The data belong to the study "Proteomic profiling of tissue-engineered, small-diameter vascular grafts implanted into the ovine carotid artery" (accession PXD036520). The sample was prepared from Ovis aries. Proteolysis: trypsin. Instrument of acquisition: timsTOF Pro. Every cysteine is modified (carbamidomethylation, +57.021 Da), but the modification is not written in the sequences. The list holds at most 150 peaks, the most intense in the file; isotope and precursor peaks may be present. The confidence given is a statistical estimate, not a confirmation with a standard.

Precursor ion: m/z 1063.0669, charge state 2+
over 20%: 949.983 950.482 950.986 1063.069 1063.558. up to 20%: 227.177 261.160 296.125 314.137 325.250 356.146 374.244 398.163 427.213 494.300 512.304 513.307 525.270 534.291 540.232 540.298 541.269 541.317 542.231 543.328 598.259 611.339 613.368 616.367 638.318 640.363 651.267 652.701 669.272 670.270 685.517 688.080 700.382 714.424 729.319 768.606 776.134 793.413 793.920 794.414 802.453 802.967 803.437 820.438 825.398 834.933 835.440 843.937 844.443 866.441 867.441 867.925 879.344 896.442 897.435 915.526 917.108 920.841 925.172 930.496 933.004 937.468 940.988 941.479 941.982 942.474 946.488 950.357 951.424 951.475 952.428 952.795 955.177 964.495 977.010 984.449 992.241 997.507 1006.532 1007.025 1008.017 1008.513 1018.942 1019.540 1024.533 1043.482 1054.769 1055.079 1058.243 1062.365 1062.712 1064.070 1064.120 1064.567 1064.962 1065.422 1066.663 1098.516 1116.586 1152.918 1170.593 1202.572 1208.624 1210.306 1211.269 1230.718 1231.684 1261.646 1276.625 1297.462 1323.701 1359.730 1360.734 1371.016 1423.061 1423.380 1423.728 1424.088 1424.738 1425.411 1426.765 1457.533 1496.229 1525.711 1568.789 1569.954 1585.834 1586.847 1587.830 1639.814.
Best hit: ILPDTPEEPFALWEILNK (0.99)
Modified residues: none; Monoisotopic mass: 2124.1143 Da; Mass error: +2.3 ppm; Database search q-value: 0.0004; Stretches of unproven order: P3-D4, P6-E7, E8-A11, E14-I15, N17-K18
Fragment matches: 227.177 -> b2+ | 261.160 -> y2+ | 296.125 -> int(PDT-H2O) | 314.137 -> int(PDT) | 356.146 -> int(PEE) | 374.244 -> y3+ | 540.232 -> int(PDTPE) | 540.298 -> b5+ | 616.367 -> y5+ | 669.272 -> int(PDTPEE) | 793.413 -> y13++ | 793.920 -> y13++ iso1 | 802.453 -> y6+ | 834.933 -> y14-H2O++ | 835.440 -> y14-H2O++ iso1 | 843.937 -> y14++ | 844.443 -> y14++ iso1 | 915.526 -> y7+ | 940.988 -> y16-H2O++ | 941.479 -> y16-NH3++ | 941.982 -> y16-NH3++ iso1 | 949.983 -> y16++ | 950.482 -> y16++ iso1 | 950.986 -> y16++ iso2 | 997.507 -> y17-H2O++ | 1006.532 -> y17++ | 1007.025 -> y17++ iso1 | 1063.069 -> p++ | 1323.701 -> b12+ | 1359.730 -> y11+ | 1360.734 -> y11+ iso1 | 1568.789 -> y13-NH3+ | 1585.834 -> y13+ | 1586.847 -> y13+ iso1